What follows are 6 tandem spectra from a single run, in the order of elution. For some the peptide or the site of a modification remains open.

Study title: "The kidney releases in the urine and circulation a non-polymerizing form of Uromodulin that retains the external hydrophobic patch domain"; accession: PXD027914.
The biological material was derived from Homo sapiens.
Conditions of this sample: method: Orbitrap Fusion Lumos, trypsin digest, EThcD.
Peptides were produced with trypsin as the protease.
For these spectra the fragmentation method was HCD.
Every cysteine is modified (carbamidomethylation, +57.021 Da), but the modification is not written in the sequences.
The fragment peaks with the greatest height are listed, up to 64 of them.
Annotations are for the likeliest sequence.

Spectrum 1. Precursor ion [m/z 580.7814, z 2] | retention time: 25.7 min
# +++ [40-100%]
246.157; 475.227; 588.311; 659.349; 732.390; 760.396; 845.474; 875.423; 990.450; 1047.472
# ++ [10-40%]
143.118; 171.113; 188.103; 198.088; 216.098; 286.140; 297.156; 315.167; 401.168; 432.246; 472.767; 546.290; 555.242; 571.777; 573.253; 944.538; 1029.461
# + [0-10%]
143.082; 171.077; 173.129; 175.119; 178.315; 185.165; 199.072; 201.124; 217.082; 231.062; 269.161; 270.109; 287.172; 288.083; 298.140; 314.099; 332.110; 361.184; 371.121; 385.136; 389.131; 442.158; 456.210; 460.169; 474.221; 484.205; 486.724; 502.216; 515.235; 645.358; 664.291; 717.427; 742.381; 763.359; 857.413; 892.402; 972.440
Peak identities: 1047.472 y10 | 659.349 y6 | 588.311 y5 | 760.396 y7 | 246.157 y2 | 990.450 y9 | 875.423 y8 | 475.227 y4 | 171.113 b2 | 286.140 b3 | 401.168 b4 | 143.118 a2 | 1029.461 y10-H2O | 571.777 precursor-H2O++ | 555.242 b6-H2O | 573.253 b6 | 361.184 y3 | 175.119 y1 | 484.205 b5-H2O | 515.235 y10-H2O++ | 389.131 internal-GDDT | 288.083 internal-GDD | 502.216 b5 | 972.440 y9-H2O | 332.110 internal-DDT | 314.099 internal-DDT-H2O | 231.062 internal-DD | 857.413 y8-H2O | 199.072 internal-DT-H2O | 217.082 internal-DT | 742.381 y7-H2O | 474.221 a5 | 486.724 y9-H2O++
Top hit: LGDDTALNDAR
Match probability: 99%
PTMs: none
Chemical formula: C46H77N15O20
Mass error: +1.1 ppm
Peptide ends: one end was not made by the enzyme

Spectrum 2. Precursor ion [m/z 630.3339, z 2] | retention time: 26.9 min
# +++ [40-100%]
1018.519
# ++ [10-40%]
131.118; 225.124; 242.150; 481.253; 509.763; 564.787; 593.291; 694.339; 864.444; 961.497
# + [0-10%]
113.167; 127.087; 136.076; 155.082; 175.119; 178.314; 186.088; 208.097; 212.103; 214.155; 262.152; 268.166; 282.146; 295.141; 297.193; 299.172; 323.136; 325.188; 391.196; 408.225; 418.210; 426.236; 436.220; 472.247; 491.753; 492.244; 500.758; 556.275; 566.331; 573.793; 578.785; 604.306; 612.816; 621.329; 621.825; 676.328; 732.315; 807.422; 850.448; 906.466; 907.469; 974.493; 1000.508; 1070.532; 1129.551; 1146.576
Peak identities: 1018.519 y10 | 694.339 y6 | 961.497 y9 | 242.150 b2 | 509.763 y10++ | 481.253 y9++ | 593.291 y5 | 864.444 y8 | 225.124 b2-NH3 | 564.787 y11-H2O++ | 299.172 b3 | 807.422 y7 | 262.152 y2 | 500.758 y10-H2O++ | 1129.551 y11-NH3 | 492.244 y4 | 436.220 b5-NH3 | 573.793 y11++ | 325.188 internal-GPGL | 1000.508 y10-H2O | 212.103 internal-GPG | 621.825 precursor-NH3++ | 155.082 internal-GP | 621.329 precursor-H2O++ | 214.155 a2 | 391.196 y3 | 186.088 internal-QG | 127.087 internal-GP-CO | 282.146 b3-NH3 | 566.331 b6 | 472.247 y9-H2O++ | 175.119 y1 | 268.166 internal-PGL | 1146.576 y11 | 676.328 y6-H2O
Top hit: LQGPGLTTTESR
Match probability: 99%
PTMs: none
Chemical formula: C52H90N16O20
Mass error: +1.2 ppm
Peptide ends: one end was not made by the enzyme

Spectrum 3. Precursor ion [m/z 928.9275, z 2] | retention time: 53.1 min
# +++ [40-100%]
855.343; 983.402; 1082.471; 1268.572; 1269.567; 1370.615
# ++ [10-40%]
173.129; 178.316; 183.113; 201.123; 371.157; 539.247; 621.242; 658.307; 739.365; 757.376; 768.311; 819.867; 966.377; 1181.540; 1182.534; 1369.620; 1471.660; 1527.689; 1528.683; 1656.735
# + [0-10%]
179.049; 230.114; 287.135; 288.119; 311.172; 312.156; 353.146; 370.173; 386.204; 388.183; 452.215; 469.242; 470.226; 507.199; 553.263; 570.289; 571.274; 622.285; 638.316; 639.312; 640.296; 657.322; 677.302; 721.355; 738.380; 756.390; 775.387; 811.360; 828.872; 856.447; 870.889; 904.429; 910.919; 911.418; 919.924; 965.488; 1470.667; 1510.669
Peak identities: none made
Top hit: no peptide assigned

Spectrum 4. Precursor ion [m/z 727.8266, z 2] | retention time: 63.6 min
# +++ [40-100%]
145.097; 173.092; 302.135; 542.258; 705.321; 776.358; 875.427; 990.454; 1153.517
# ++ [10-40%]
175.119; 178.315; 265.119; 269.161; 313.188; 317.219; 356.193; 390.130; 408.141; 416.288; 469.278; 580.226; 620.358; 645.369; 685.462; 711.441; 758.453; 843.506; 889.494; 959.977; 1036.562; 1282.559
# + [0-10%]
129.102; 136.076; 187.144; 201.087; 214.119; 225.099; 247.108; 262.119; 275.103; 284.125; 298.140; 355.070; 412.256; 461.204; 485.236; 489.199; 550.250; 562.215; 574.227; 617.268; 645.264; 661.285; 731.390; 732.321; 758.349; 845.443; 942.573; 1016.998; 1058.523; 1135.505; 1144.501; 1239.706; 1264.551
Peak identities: 776.358 y7 | 173.092 b2 | 705.321 y6 | 990.454 y9 | 1153.517 y10 | 302.135 b3 | 542.258 y5 | 145.097 a2 | 875.427 y8 | 1282.559 y11 | 356.193 y3 | 269.161 y2 | 408.141 internal-EYD | 580.226 b5 | 390.130 internal-EYD-H2O | 562.215 b5-H2O | 136.076 Imm-Y | 201.087 internal-AE | 485.236 y4 | 284.125 b3-H2O | 758.349 y7-H2O | 1264.551 y11-H2O | 225.099 internal-SH | 661.285 b6-H2O | 732.321 b7-H2O | 1135.505 y10-H2O
Top hit: TAEYDVAYGESHL
Match probability: 99%
PTMs: none
Chemical formula: C64H91N15O24
Mass error: +1.7 ppm
Peptide ends: one end was not made by the enzyme

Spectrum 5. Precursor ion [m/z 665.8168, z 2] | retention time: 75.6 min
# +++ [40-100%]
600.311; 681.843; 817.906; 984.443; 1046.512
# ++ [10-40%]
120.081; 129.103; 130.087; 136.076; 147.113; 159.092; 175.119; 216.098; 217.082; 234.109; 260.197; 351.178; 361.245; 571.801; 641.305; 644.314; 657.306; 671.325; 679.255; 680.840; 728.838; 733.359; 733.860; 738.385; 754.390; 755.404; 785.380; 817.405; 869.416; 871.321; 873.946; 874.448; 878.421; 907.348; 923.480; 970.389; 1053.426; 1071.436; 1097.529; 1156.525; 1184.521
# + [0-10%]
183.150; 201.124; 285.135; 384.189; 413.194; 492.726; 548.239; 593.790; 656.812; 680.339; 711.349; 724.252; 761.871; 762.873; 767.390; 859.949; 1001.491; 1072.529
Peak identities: 984.443 b8 | 1046.512 y9 | 657.306 precursor-NH3++ | 1097.529 b9 | 641.305 b5 | 216.098 y2-H2O | 754.390 b6 | 217.082 y2-NH3 | 120.081 Imm-F | 869.416 b7 | 234.109 y2 | 413.194 b3 | 656.812 precursor-H2O++ | 285.135 b2 | 492.726 b8++
Top hit: FHQLDIDDLQS
Match probability: 99%
PTMs: none
Chemical formula: C58H87N15O21
Mass error: -0.8 ppm
Peptide ends: one end was not made by the enzyme

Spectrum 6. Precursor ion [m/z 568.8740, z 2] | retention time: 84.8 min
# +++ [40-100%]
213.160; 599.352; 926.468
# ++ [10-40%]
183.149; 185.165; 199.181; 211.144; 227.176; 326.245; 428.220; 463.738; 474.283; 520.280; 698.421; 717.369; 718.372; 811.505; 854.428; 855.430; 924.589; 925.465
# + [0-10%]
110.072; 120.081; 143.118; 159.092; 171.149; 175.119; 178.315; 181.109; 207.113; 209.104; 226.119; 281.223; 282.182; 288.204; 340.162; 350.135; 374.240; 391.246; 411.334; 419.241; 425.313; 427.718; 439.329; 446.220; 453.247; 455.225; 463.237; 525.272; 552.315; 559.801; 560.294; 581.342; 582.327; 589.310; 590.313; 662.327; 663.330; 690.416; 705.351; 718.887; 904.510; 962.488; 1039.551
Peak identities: 599.352 y5 | 213.160 b2 | 185.165 a2 | 698.421 y6 | 326.245 b3 | 924.589 y8 | 811.505 y7 | 227.176 internal-IL | 199.181 internal-IL-CO | 439.329 b4 | 453.247 internal-PQNL | 340.162 internal-PQN | 374.240 y3 | 425.313 internal-VILV | 411.334 a4 | 226.119 internal-PQ | 582.327 y5-NH3
Top hit: LVILVPQNLK
Match probability: 99%
PTMs: none
Chemical formula: C54H97N13O13
Mass error: +0.5 ppm
Peptide ends: one end was not made by the enzyme